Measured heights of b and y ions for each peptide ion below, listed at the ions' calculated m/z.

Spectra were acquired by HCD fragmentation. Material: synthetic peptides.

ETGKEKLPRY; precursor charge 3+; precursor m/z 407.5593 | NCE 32
1) 218.121 (8%) = y3++
2) 338.182 (4%) = y2
3) 416.214 (2%) = b4
4) 435.235 (100%) = y3
5) 467.279 (3%) = y7++
6) 495.790 (9%) = y8++
7) 520.298 (3%) = b9++
8) 546.314 (5%) = y9++
9) 548.319 (22%) = y4
10) 676.414 (10%) = y5
11) 805.457 (12%) = y6

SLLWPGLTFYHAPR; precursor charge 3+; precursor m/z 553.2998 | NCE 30
1) 175.119 (1%) = y1
2) 201.123 (29%) = b2
3) 272.172 (12%) = y2
4) 314.207 (14%) = b3
5) 343.209 (8%) = y3
6) 446.227 (3%) = y7++
7) 480.268 (9%) = y4
8) 500.287 (5%) = b4
9) 502.769 (4%) = y8++
10) 531.280 (8%) = y9++
11) 579.806 (100%) = y10++
12) 643.331 (10%) = y5
13) 672.846 (14%) = y11++
14) 790.399 (10%) = y6
15) 891.447 (12%) = y7
16) 1004.531 (3%) = y8
17) 1061.553 (6%) = y9
18) 1158.605 (8%) = y10

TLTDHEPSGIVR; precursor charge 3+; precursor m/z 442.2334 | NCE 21
1) 215.139 (15%) = b2
2) 274.187 (2%) = y2
3) 314.692 (8%) = y6++
4) 349.161 (2%) = b6++
5) 444.293 (3%) = y4
6) 447.743 (9%) = y8++
7) 505.257 (4%) = y9++
8) 531.325 (3%) = y5
9) 555.781 (100%) = y10++
10) 612.323 (8%) = y11++
11) 628.378 (13%) = y6
12) 697.315 (2%) = b6
13) 757.420 (2%) = y7

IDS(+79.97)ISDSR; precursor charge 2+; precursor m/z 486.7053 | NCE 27
1) 175.119 (7%) = y1
2) 229.118 (48%) = b2
3) 262.151 (74%) = y2
4) 377.178 (13%) = y3
5) 396.117 (17%) = b3
6) 430.163 (5%) = y7++
7) 464.210 (100%) = y4
8) 577.294 (27%) = y5
9) 711.260 (3%) = b6
10) 744.292 (47%) = y6
11) 859.319 (64%) = y7

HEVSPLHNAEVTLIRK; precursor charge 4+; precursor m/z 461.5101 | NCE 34
1) 147.113 (54%) = y1
2) 227.108 (6%) = b4++
3) 265.195 (8%) = y4++
4) 267.109 (32%) = b2
5) 303.214 (9%) = y2
6) 315.719 (10%) = y5++
7) 365.253 (4%) = y6++
8) 366.177 (9%) = b3
9) 400.706 (27%) = b7++
10) 405.204 (5%) = b11+++
11) 416.298 (55%) = y3
12) 453.209 (22%) = b4
13) 457.728 (46%) = b8++
14) 465.293 (5%) = y8++
15) 493.246 (66%) = b9++
16) 522.314 (6%) = y9++
17) 529.382 (60%) = y4
18) 557.767 (100%) = b10++
19) 590.844 (11%) = y10++
20) 607.302 (13%) = b11++
21) 630.430 (44%) = y5
22) 657.826 (5%) = b12++
23) 663.346 (22%) = b6
24) 714.367 (7%) = b13++
25) 729.498 (11%) = y6
26) 739.428 (4%) = y13++
27) 800.405 (7%) = b7
28) 858.541 (5%) = y7
29) 914.448 (4%) = b8
30) 1043.621 (5%) = y9

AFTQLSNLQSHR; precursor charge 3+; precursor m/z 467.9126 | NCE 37
1) 156.593 (2%) = y2++
2) 175.119 (61%) = y1
3) 200.109 (4%) = y3++
4) 219.113 (29%) = b2
5) 264.138 (2%) = y4++
6) 312.178 (18%) = y2
7) 320.160 (4%) = b3
8) 320.680 (4%) = y5++
9) 377.701 (4%) = y6++
10) 399.210 (100%) = y3
11) 421.217 (11%) = y7++
12) 448.219 (2%) = b4
13) 477.759 (8%) = y8++
14) 527.268 (90%) = y4
15) 561.303 (2%) = b5
16) 592.313 (2%) = y10++
17) 614.309 (3%) = b11++
18) 640.353 (38%) = y5
19) 754.395 (34%) = y6
20) 841.427 (95%) = y7
21) 875.462 (2%) = b8
22) 954.512 (66%) = y8
23) 1082.570 (3%) = y9

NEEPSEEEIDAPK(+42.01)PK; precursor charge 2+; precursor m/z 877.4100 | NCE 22
1) 244.093 (46%) = b2
2) 244.166 (13%) = y2
3) 373.135 (52%) = b3
4) 414.271 (1%) = y3
5) 470.188 (1%) = b4
6) 511.324 (17%) = y4
7) 582.361 (15%) = y5
8) 686.263 (6%) = b6
9) 691.346 (90%) = y12++
10) 697.388 (18%) = y6
11) 755.867 (32%) = y13++
12) 810.472 (10%) = y7
13) 815.305 (5%) = b7
14) 820.388 (2%) = y14++
15) 939.515 (11%) = y8
16) 944.348 (4%) = b8
17) 1057.432 (6%) = b9
18) 1068.557 (13%) = y9
19) 1172.459 (6%) = b10
20) 1197.600 (4%) = y10
21) 1243.496 (6%) = b11
22) 1284.632 (5%) = y11
23) 1381.685 (100%) = y12
24) 1510.727 (11%) = y13

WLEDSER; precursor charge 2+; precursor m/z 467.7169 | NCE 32
1) 175.119 (15%) = y1
2) 300.171 (5%) = b2
3) 304.162 (2%) = y2
4) 391.194 (36%) = y3
5) 506.221 (30%) = y4
6) 635.263 (100%) = y5
7) 748.347 (64%) = y6

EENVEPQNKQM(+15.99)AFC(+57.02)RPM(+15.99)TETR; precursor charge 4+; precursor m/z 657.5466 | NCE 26
1) 259.092 (5%) = b2
2) 276.167 (5%) = y2
3) 373.135 (4%) = b3
4) 472.204 (3%) = b4
5) 533.742 (1%) = y8++
6) 563.262 (2%) = y13+++
7) 601.276 (2%) = y14+++
8) 607.276 (3%) = y9++
9) 642.795 (5%) = y10++
10) 643.962 (3%) = y15+++
11) 653.292 (2%) = y5
12) 676.313 (100%) = y16+++
13) 707.977 (2%) = b17+++
14) 716.312 (4%) = y11++
15) 719.328 (22%) = y17+++
16) 752.350 (7%) = y18+++
17) 780.342 (3%) = y12++
18) 781.351 (1%) = b13++
19) 790.365 (13%) = y19+++
20) 844.389 (1%) = y13++
21) 901.411 (2%) = y14++
22) 1013.966 (2%) = y16++

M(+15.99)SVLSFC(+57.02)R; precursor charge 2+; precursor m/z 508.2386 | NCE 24
1) 175.119 (4%) = y1
2) 235.075 (41%) = b2
3) 334.143 (56%) = b3
4) 335.150 (9%) = y2
5) 341.671 (4%) = y5++
6) 447.227 (8%) = b4
7) 482.218 (17%) = y3
8) 534.259 (2%) = b5
9) 569.250 (68%) = y4
10) 682.334 (100%) = y5
11) 781.403 (37%) = y6
12) 868.435 (15%) = y7

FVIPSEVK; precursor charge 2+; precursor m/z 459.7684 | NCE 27
1) 147.113 (1%) = y1
2) 246.181 (6%) = y2
3) 247.144 (67%) = b2
4) 280.158 (5%) = y5++
5) 336.700 (8%) = y6++
6) 360.228 (4%) = b3
7) 375.224 (2%) = y3
8) 462.256 (4%) = y4
9) 559.309 (100%) = y5
10) 672.393 (79%) = y6
11) 771.461 (9%) = y7

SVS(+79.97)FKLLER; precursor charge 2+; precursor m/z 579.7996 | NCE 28
1) 175.119 (42%) = y1
2) 187.108 (34%) = b2
3) 304.162 (15%) = y2
4) 329.716 (5%) = y5++
5) 354.106 (19%) = b3
6) 403.250 (25%) = y6++
7) 417.246 (35%) = y3
8) 486.749 (87%) = y7++
9) 530.330 (100%) = y4
10) 536.284 (4%) = y8++
11) 629.269 (3%) = b5
12) 658.425 (55%) = y5
13) 742.354 (3%) = b6
14) 805.493 (81%) = y6
15) 855.438 (2%) = b7
16) 972.491 (16%) = y7
17) 984.480 (3%) = b8

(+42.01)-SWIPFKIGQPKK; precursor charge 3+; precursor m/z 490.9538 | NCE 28
1) 147.113 (2%) = y1
2) 316.129 (9%) = b2
3) 372.261 (4%) = y3
4) 399.763 (2%) = y7++
5) 401.218 (2%) = b6++
6) 429.213 (3%) = b3
7) 473.298 (4%) = y8++
8) 521.824 (100%) = y9++
9) 557.341 (5%) = y5
10) 578.366 (14%) = y10++
11) 670.425 (4%) = y6
12) 671.406 (5%) = y11++
13) 798.520 (4%) = y7
14) 945.588 (1%) = y8
15) 1042.641 (1%) = y9